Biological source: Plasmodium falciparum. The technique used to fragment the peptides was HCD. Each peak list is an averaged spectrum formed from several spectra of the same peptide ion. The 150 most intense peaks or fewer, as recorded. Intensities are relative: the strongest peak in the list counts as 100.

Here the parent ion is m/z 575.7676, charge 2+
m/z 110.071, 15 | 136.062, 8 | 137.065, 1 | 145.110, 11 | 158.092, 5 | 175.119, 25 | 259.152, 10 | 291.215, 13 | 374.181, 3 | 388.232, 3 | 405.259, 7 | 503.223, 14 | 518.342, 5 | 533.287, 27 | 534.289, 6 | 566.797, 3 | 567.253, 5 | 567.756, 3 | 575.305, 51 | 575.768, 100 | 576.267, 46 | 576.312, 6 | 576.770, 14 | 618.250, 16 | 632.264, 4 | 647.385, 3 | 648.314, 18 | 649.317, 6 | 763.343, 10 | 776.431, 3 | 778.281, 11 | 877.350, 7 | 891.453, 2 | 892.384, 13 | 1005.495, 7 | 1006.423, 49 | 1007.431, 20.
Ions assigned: {"145.110": "whole tag", "158.092": "y1-NH3", "175.119": "y1", "259.152": "b1", "503.223": "b3", "533.287": "y4", "534.289": "y4 isotope", "567.253": "parent-NH3++", "567.756": "parent-NH3++ isotope", "575.768": "parent++", "576.267": "parent++ isotope", "576.770": "parent++ 2nd isotope", "618.250": "b4", "648.314": "y5", "649.317": "y5 isotope", "763.343": "y6", "778.281": "b5", "877.350": "b6", "892.384": "y7"}
Suggested sequence: (itraq4)-NEDDC(cam)VVR
Confidence in the match: secure, 99%
Molecular formula: C42[13C]3H75N14[15N]O18S | Calculated mass: 1149.5206 Da | Bonds covered: 7 of 7 | Order not shown by the fragments: none